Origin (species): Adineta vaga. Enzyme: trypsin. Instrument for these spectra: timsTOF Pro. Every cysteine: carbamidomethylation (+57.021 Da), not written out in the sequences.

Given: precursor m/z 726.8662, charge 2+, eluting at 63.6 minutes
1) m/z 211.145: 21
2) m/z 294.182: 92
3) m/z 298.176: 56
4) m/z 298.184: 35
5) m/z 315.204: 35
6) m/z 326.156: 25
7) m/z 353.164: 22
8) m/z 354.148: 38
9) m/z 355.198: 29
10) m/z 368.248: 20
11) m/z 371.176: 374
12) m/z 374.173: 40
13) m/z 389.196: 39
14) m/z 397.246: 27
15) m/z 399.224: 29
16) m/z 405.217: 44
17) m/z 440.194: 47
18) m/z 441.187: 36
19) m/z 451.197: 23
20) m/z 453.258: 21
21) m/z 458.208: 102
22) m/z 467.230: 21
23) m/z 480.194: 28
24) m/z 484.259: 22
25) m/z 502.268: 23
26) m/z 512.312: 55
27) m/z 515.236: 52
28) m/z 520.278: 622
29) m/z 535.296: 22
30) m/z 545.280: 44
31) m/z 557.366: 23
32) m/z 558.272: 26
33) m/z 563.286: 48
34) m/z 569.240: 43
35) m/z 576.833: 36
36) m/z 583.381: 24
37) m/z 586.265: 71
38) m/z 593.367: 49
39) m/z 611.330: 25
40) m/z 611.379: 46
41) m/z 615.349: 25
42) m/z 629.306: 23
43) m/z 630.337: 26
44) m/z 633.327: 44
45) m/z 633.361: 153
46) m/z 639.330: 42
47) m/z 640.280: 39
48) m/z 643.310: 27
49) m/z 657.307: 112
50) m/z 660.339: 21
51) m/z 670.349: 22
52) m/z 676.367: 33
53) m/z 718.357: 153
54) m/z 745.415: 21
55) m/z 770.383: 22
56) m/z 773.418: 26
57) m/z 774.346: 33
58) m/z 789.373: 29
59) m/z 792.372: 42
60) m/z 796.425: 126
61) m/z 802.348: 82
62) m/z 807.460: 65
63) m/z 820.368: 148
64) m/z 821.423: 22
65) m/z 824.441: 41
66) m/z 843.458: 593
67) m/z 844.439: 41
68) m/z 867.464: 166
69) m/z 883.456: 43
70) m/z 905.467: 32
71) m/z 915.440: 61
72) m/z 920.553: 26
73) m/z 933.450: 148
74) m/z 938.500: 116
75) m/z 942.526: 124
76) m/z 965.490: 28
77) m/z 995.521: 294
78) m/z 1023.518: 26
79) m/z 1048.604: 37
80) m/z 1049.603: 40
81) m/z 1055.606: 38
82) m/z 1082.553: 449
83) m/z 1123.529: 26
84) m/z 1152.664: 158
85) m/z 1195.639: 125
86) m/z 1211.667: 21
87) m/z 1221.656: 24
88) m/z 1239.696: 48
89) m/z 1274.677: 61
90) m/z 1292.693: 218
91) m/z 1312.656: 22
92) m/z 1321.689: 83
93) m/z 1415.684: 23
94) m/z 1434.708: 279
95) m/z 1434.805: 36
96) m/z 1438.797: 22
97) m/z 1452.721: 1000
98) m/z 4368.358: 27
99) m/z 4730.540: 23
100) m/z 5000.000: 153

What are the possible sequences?
CPLSGAAYLPEFK
Chance of being right: 99%
Other possibilities: n/a

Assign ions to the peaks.
internal PL 211.145 | y2 294.182 | internal PLS 298.176 | b3-18 353.164 | internal PLSG 355.198 | b3 371.176 | internal PEF 374.173 | y3-18 405.217 | b4-18 440.194 | b4 458.208 | y4-18 502.268 | y4 520.278 | a6 558.272 | b6 586.265 | y5-18 615.349 | a7 629.306 | y5 633.361 | b7 657.307 | prec-17^2+ 718.357 | a8 792.372 | y6 796.425 | b8 820.368 | y7 867.464 | b9-18 915.440 | b9 933.450 | y8 938.500 | y9 995.521 | y10 1082.553 | y11 1195.639 | y12-18 1274.677 | y12 1292.693 | prec 1452.721

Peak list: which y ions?
y2, y4, y5, y6, y7, y8, y9, y10, y11 and y12.

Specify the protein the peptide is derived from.
Coatomer subunit alpha (XAT740_LOCUS15964, A0A814KRY4, Adineta ricciae), residues 1173 to 1185; it is shared, with other genes numbering 5.

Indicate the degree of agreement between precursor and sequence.
+4.1 ppm, based on a calculated m/z of 726.8632.